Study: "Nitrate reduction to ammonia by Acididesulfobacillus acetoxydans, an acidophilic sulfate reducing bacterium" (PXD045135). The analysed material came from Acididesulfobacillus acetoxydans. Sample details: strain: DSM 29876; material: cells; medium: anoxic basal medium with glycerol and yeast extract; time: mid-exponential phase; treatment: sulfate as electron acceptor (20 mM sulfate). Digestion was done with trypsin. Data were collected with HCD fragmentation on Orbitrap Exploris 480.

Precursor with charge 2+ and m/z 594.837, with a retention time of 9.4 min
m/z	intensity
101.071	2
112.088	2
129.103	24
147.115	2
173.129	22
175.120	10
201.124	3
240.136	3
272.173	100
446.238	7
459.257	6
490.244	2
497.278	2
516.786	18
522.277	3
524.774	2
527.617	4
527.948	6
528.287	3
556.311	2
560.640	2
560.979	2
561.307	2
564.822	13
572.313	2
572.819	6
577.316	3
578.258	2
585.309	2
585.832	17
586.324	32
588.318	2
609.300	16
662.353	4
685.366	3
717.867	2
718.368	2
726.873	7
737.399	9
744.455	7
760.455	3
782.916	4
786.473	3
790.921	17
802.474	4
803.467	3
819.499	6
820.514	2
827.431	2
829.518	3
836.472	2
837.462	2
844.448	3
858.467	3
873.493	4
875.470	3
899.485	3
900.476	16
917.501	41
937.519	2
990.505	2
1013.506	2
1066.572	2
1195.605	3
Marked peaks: 272.17 = y2, 917.50 = b8, 586.32 = p-NH3++, 516.79 = y9++, 585.83 = p-H2O++, 900.48 = b8-NH3, 175.12 = y1, 459.26 = b8++, 802.47 = b7, 899.49 = b8-H2O, 112.09 = R-NH3 immonium
Candidates:
1. RAGFLTRDPR: 0.90
Elemental formula: C51H85N19O14 | Calculated monoisotopic mass: 1187.6523 Da | Explained intensity: 51% | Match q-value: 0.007 | From protein: Small ribosomal subunit protein uS9 (rpsI, A0A8S0W201) | Protein positions: 101-110 | Organism: Acididesulfobacillus acetoxydans
Looks chimeric with: TVKEKEETVKYAAER [z=3] - 201.12 = b2, 446.24 = y4, 609.30 = y5, 737.40 = y6, 836.47 = y7, 844.45 = b7, 937.52 = y8, 1195.61 = y10